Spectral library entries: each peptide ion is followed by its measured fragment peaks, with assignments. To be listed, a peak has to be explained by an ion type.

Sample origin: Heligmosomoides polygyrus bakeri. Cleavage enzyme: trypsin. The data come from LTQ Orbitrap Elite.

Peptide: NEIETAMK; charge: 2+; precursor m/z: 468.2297
102.054	153 <Imm-E>
104.052	34 <Imm-M>
147.112	297 <y1>
216.097	838 <a2>
226.082	266 <b2-H2O>
244.092	659 <b2>
260.142	34 <y2-H2O>
278.151	316 <y2>
302.135	110 <ETA internal>
346.686	67 <y6++>
349.190	283 <y3>
357.177	120 <b3>
433.175	38 <ETAM internal>
450.234	519 <y4>
561.271	288 <y5-H2O>
579.281	999 <y5>
674.353	38 <y6-H2O>
692.364	968 <y6>
803.399	45 <y7-H2O>
821.408	138 <y7>
Certainty: secure